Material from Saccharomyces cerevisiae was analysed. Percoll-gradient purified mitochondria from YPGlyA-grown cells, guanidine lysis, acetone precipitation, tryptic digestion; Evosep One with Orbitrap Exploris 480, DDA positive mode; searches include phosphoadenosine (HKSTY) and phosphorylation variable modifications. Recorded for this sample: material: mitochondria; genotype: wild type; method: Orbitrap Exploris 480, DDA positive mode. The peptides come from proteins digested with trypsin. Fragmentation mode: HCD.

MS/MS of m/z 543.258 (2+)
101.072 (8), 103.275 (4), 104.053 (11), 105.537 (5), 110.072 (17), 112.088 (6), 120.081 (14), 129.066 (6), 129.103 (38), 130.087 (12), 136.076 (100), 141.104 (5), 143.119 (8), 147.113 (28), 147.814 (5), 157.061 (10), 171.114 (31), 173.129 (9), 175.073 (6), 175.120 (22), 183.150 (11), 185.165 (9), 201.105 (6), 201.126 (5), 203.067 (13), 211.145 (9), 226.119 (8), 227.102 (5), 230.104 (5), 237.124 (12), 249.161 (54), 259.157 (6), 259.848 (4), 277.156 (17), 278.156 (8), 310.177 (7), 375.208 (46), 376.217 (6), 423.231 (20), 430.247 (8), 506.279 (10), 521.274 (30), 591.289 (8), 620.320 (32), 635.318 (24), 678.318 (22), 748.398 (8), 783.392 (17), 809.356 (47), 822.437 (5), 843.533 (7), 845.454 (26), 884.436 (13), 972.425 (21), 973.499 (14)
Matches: {"LYMSSEPMK": "99%"}
Modified residues: none
Formula: C47H76N10O15S2
Calculated monoisotopic mass: 1084.4933 Da
Matched intensity: 49%
Bond coverage: 7 of 8
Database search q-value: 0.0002
Protein match: Protein MSS2, mitochondrial (MSS2, P40990)
Precursor neutral mass: 1084.501 Da
Order not fixed by the main ion series: S5-E6
Peak annotations: 104.053 (imm. M); 129.103 (y(1)-18); 130.087 (y(1)-17); 136.076 (imm. Y); 147.113 (y(1)); 157.061 (internal SS-18); 175.073 (internal SS); 227.102 (internal EP); 249.161 (a(2)); 277.156 (b(2)); 278.156 (y(2)); 375.208 (y(3)); 591.289 (y(5)); 678.318 (y(6)); 809.356 (y(7)); 972.425 (y(8))
Further peaks fit a co-eluting peptide: SDTYNSIMR/2 at m/z 543.75, with 175.120 (y(1)); 203.067 (b(2)); 506.279 (y(4)); 620.320 (y(5)); 783.392 (y(6)); 884.436 (y(7))